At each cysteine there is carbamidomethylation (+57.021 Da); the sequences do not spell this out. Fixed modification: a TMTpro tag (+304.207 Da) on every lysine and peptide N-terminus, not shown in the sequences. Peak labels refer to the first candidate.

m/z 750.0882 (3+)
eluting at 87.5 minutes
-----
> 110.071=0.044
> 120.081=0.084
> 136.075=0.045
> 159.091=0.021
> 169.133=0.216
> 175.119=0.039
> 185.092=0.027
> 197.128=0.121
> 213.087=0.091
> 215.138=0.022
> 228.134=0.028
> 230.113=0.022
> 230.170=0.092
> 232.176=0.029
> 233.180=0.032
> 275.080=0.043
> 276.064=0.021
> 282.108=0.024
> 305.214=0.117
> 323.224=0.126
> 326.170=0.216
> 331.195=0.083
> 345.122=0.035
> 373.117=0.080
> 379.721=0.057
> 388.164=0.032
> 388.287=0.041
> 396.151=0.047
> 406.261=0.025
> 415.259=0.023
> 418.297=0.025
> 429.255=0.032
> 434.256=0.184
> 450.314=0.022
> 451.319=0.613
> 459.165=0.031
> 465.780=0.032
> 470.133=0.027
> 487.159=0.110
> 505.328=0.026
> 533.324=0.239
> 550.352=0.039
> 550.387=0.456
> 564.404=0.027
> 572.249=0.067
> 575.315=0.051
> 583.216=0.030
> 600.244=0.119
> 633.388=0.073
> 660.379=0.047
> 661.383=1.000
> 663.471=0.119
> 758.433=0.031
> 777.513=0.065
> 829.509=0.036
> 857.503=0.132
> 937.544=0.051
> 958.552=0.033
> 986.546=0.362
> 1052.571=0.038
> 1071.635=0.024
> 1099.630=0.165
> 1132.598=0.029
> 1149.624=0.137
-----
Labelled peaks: y1 = 451.32; y2 = 550.39; y3 = 663.47; y4 = 777.51; y5 = 937.54; y6 = 1052.57; y7 = 1149.62; y7^2 = 575.32; b1 = 434.26; b2 = 533.32; b3 = 661.38; b4 = 758.43; b5 = 857.50; b6 = 986.55; b7 = 1099.63; y7-NH3 = 1132.60; a1 = 406.26; a2 = 505.33; a3 = 633.39; a5 = 829.51; a6 = 958.55; a7 = 1071.64; internal PV-CO = 169.13; internal PN[Deamidated]-CO = 185.09; internal PV = 197.13; internal PN[Deamidated] = 213.09; internal VQ = 228.13; internal CN = 275.08; internal N[Deamidated]C = 276.06; internal PVE = 326.17; internal PN[Deamidated]C = 373.12; internal CNL = 388.16; internal PN[Deamidated]CN = 487.16; internal PN[Deamidated]CNL = 600.24; whole tag = 305.21
Match: EVQPVELPN[Deamidated]CNLVK
Confidence in the match: confident
Also possible: none close
Chemical formula: C87[13C]14H168N20[15N]4O30S | Precursor error: -0.1 ppm | Cleavages seen: 13 of 13 | Order not fixed by the main ion series: none

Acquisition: This one is from Homo sapiens. Peptides were generated by digestion with trypsin. The instrument was Orbitrap Exploris 480, and the fragmentation method was HCD.